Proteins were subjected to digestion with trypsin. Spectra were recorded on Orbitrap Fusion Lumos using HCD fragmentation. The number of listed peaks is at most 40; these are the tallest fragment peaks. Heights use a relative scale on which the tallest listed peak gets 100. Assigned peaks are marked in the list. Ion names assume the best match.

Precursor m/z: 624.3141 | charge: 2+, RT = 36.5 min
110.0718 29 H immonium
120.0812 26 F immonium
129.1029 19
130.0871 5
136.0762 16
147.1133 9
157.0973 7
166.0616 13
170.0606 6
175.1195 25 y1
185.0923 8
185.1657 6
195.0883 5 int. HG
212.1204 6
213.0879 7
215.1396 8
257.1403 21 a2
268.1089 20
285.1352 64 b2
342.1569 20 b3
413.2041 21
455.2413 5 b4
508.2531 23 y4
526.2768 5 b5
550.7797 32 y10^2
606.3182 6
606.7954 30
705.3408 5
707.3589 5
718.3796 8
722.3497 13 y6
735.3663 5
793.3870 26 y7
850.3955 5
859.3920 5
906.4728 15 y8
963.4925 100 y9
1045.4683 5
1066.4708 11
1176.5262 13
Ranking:
1) FHGLAVDAFDR (very strong)
Precursor mass error: +3.3 ppm
Matched intensity: 62%
Backbone bonds with an ion: 7 of 10
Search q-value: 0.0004
Neutral mass: 1246.614 Da